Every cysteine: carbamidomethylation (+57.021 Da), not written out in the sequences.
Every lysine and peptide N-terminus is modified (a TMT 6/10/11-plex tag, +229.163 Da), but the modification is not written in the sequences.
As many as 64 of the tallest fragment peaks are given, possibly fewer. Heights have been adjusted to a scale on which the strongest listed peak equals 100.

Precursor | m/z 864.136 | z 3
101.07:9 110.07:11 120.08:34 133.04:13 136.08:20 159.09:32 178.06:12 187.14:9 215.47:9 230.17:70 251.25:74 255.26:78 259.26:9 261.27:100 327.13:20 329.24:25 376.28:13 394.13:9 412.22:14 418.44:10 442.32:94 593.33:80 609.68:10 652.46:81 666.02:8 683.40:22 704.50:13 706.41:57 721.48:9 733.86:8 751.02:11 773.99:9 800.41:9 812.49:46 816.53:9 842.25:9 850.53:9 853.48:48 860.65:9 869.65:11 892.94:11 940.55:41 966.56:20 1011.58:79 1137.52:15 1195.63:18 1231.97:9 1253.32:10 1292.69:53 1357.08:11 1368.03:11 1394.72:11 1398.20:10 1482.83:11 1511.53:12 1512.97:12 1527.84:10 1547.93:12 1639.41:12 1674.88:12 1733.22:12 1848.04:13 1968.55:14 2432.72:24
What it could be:
  VIPLCQAWTPGGDLFIGCK - confident
Modifications: only the fixed ones; Molecular formula: C113[13C]8H190N26[15N]2O30S2; Matched intensity: 53%; Bonds covered: 13 of 18; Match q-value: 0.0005; Protein match: Cilia- and flagella-associated protein 43 (MGAL_10B058930, A0A8B6DYY6); Position in protein: 243-261; Organism: Mytilus galloprovincialis; Observed mass: 2589.386 Da; Order taken from the database: P3-L4, W8-T9, G11-D13, G17-C18
Peak identities: {"442.32": "b(2)+", "652.46": "b(4)+", "593.33": "y(3)+", "1011.58": "b(7)+", "230.17": "tag ion", "706.41": "y(4)+", "1292.69": "y(10)+", "853.48": "y(5)+", "812.49": "b(5)+", "940.55": "b(6)+", "120.08": "immonium F", "159.09": "immonium W", "329.24": "b(1)+", "327.13": "internal-PGGD", "966.56": "y(6)+", "1195.63": "y(9)+", "133.04": "immonium C(cam)", "376.28": "y(1)+", "101.07": "immonium Q"}

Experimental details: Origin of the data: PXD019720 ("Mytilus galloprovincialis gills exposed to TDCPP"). The sample originates from Mytilus galloprovincialis. Conditions of this sample: run type: fraction series; material: gills; mixed conditions: control, solvent control (acetone) and TDCPP 10 µg/L at 7 and 28 days; extract: high pH reversed-phase peptide fraction; fraction: fraction 8. Protease for the digest: trypsin. MS instrument: LTQ Orbitrap Elite.